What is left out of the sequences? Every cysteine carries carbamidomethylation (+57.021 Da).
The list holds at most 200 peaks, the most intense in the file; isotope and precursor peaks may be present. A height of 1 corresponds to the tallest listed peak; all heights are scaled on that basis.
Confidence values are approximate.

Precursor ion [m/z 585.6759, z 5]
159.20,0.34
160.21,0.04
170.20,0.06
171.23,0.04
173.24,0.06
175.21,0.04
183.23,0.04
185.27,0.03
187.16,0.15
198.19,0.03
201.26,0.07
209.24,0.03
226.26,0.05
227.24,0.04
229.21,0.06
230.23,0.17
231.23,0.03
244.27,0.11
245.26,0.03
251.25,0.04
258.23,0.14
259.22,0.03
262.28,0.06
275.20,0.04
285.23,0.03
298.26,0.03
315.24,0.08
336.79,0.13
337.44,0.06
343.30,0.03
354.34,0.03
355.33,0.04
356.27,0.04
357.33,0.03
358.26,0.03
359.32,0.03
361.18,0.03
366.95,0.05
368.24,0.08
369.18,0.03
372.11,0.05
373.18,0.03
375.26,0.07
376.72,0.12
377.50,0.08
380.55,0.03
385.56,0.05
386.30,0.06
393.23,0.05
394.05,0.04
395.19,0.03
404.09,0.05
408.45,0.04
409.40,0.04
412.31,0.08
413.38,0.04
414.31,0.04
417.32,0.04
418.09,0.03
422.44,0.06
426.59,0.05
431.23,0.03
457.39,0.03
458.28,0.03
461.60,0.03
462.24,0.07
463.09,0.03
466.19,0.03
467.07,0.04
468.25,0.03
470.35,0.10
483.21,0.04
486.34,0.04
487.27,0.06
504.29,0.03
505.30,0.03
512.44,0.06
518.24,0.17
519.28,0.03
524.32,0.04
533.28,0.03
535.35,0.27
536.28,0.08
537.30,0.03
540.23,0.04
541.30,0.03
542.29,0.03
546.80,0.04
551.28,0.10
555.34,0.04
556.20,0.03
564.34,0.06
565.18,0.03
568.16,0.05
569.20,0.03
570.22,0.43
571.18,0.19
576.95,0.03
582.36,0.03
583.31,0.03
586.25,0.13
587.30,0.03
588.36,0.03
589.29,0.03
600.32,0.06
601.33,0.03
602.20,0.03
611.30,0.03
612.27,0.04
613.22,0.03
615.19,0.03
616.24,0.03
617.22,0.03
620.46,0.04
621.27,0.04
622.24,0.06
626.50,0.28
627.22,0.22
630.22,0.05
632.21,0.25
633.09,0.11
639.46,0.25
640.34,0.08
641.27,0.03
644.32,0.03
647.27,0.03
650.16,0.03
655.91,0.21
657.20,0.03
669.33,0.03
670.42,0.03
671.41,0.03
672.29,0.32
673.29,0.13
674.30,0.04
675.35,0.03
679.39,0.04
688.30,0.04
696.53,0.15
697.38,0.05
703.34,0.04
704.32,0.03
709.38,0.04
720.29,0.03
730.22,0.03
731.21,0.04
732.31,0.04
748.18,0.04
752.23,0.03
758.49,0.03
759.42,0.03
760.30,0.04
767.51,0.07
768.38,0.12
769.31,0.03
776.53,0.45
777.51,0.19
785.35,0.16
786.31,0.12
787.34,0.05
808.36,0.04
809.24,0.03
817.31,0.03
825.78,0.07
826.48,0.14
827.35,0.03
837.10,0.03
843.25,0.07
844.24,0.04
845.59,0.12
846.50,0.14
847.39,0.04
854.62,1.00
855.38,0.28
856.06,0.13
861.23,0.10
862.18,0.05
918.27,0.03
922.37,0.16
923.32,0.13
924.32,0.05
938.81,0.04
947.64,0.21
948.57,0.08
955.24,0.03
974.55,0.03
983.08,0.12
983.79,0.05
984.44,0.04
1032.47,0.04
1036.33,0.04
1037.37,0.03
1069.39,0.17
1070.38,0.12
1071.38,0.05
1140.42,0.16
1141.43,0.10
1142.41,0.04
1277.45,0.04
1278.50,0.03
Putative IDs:
1) IDKENCTVAWGVCNHAFHLHCISR	almost certain
Modifications: only the fixed ones | Error: +0.1 ppm | Intensity explained: 37% | Neutral mass: 2923.343 Da | Residues the ladder does not order: I1-N5, G11-V12, H20-C21, I22-R24
Matched peaks: imm W (159.20) | y5^2+ (336.79) | y3 (375.26) | y4-NH3 or y12^3+ (518.24) | y4 or y8^2+ (535.35) | y14^3+ (570.22) | b5 (600.32) | y15^3+ (632.21) | y10^2+ (639.46) | y16^3+ (655.91) | y5 (672.29) | y5 M+1 (673.29) | y11^2+ (696.53) | b6 (760.30) | y12^2+ (776.53) | y6 (785.35) | y14^2+ (854.62) | b7 (861.23) | b7 M+1 (862.18) | y7 (922.37) | y15^2+ (947.64) | y16^2+ (983.08) | y8 (1069.39) | y9 (1140.42) | y9 M+1 (1141.43)

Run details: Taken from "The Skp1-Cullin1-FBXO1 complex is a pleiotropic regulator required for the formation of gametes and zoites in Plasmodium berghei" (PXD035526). The sample comes from Plasmodium berghei anka. Formaldehyde-fixed parasites lysed in RIPA, anti-HA magnetic bead immunoprecipitation, on-bead urea reduction/alkylation and trypsin digestion, C18 desalting; nanoLC-ESI-MS/MS DDA on Q Exactive Plus or Orbitrap Fusion Lumos, 90 min C18 gradient. Recorded for this sample: strain: ANKA; extract: anti-HA co-immunoprecipitation. Fragments were measured at unit resolution, so match them within 0.5 m/z.